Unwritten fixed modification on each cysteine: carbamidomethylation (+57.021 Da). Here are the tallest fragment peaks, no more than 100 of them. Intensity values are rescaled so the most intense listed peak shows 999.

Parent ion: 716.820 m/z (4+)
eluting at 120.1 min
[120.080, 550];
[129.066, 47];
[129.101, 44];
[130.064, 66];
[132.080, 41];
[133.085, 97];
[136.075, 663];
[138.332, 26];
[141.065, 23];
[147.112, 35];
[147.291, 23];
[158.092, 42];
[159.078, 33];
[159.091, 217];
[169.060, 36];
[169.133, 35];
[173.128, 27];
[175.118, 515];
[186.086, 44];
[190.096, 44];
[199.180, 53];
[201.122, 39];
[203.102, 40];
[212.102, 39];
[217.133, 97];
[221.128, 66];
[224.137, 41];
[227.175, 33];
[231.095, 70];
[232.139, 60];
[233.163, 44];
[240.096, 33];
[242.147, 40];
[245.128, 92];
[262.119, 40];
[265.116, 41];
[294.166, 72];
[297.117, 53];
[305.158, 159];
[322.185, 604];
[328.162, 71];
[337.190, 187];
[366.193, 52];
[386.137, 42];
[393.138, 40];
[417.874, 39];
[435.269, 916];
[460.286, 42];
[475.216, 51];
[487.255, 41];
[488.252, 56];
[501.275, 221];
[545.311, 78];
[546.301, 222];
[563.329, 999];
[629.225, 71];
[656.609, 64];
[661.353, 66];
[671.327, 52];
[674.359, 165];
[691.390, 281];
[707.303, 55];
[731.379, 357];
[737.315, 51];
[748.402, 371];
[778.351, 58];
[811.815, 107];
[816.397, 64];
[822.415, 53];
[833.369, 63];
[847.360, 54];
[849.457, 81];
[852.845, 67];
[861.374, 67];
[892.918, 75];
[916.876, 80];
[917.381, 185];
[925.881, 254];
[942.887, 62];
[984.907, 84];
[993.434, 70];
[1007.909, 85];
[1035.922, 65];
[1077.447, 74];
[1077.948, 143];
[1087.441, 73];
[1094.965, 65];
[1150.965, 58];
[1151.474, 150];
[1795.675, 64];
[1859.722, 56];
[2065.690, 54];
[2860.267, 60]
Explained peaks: 175.12 is y1, 322.19 is y2, 435.27 is y3, 563.33 is y4, 691.39 is y5, 748.40 is y6, 849.46 is y7, 1087.44 is b17++, 1151.47 is b18++, 158.09 is y1-NH3, 305.16 is y2-NH3, 546.30 is y4-NH3, 674.36 is y5-NH3, 731.38 is y6-NH3, 366.19 is y6-NH3++, 393.14 is b3-H2O, 141.07 is internal TG-H2O, 159.08 is internal TG, 186.09 is internal GQ, 203.10 is internal TE-CO, 217.13 is internal PF-CO, 231.10 is internal TE, 242.15 is internal QL, 245.13 is internal PF, 265.12 is internal YT, 475.22 is internal EPFT, 120.08 is immonium F, 136.08 is immonium Y, 159.09 is immonium W
Peptide call: (+42.01)-HCAEPFTEYWTCIDYTGQQLFR
Estimated confidence: highly likely
Formula: C129H178N32O39S2 | Calculated monoisotopic mass: 2863.2370 Da | Species: Homo sapiens | Precursor neutral mass: 2863.251 Da | Stretches of unproven order: H1-Y15

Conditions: Organism of origin: Homo sapiens. Recorded for this sample: run type: fraction series; strain: HEK293; material: cells; dose: 1 mg peptide; fraction: 03. Proteolytic enzyme: trypsin. The technique used to fragment the peptides was HCD.